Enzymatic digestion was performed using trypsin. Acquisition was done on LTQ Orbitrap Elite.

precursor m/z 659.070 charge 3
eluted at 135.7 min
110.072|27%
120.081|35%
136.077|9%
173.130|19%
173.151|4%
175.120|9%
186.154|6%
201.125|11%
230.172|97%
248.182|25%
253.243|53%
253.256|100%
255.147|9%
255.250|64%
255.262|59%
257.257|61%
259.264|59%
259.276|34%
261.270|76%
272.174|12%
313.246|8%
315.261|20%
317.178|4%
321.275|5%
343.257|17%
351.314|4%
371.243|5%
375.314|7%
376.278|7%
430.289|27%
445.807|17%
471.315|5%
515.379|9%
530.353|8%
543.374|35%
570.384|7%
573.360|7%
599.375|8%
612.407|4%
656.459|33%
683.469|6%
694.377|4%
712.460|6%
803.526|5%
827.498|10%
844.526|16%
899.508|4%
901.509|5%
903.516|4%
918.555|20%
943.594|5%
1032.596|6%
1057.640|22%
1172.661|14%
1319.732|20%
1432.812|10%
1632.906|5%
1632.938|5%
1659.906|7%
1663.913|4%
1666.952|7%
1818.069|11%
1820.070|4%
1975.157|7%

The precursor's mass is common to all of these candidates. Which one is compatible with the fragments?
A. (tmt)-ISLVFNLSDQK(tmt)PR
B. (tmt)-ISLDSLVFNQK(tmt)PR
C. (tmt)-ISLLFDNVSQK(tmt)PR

C, which is (tmt)-ISLLFDNVSQK(tmt)PR.

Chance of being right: 0.99
What each peak is:
m/z 120.081: imm F
m/z 175.120: y1
m/z 230.172: whole tag
m/z 255.147: y2-NH3
m/z 272.174: y2
m/z 315.261: a1
m/z 343.257: b1
m/z 430.289: b2
m/z 515.379: a3
m/z 543.374: b3
m/z 573.360: int. SQK(tmt)
m/z 612.407: y3-NH3
m/z 656.459: b4
m/z 803.526: b5
m/z 827.498: y5-NH3
m/z 844.526: y5
m/z 918.555: b6
m/z 943.594: y6
m/z 1032.596: b7
m/z 1057.640: y7
m/z 1172.661: y8
m/z 1319.732: y9
m/z 1432.812: y10
m/z 1632.938: y12